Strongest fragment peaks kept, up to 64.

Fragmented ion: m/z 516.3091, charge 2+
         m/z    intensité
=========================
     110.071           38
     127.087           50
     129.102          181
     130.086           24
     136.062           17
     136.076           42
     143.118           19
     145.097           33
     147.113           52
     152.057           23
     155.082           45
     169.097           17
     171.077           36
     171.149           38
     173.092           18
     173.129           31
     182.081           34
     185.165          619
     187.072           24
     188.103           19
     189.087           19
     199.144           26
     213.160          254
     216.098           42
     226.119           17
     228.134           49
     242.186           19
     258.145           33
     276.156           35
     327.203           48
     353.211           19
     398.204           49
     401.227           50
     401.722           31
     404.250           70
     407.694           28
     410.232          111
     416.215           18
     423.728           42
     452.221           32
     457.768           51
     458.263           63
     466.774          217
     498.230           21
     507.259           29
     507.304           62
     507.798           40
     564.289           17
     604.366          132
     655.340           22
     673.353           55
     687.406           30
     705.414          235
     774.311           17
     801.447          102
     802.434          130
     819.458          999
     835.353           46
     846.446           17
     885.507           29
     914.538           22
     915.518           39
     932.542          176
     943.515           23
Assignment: VLNTSLKEK
Confidence: high
Modified residues: none
Calculated monoisotopic mass: 1030.6023 Da
Explained intensity: 82%
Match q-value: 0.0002
Source protein: Gamma-interferon-inducible protein 16 (IFI16, Q16666)
Protein positions: 244-252
Protein's organism: Homo sapiens
Order not fixed by the main ion series: S5-L6
Peak identities:
129.102 y1-H2O
130.086 y1-NH3
147.113 y1
171.077 internal TS-H2O
185.165 a2
188.103 internal NT-CO
189.087 internal TS
213.160 b2
216.098 internal NT
228.134 internal LN
242.186 internal LK
258.145 y2-H2O
276.156 y2
327.203 b3
353.211 y6++
401.227 y7-H2O++
401.722 y7-NH3++
404.250 y3
410.232 y7++
416.215 internal LNTS
457.768 y8-H2O++
458.263 y8-NH3++
466.774 y8++
507.304 precursor-H2O++
507.798 precursor-NH3++
604.366 y5
687.406 y6-H2O
705.414 y6
801.447 y7-H2O
802.434 y7-NH3
819.458 y7
885.507 b8
914.538 y8-H2O
915.518 y8-NH3
932.542 y8

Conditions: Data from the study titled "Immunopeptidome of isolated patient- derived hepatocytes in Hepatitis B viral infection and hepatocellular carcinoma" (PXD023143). Origin (species): Homo sapiens. HLA-I immunoprecipitation from isolated hepatocytes; peptides eluted with 0.15% TFA, 10 kDa filtered, C18/HLB desalted; nanoLC (50 cm C18, 2 h gradient) on Orbitrap Fusion Lumos, positive mode, DDA with HCD fragmentation. The sample: extract: HLA-I bound peptides (immunoprecipitation). No enzymatic digestion preceded the measurement of these peptides. Instrument and fragmentation method: Orbitrap Fusion Lumos, HCD.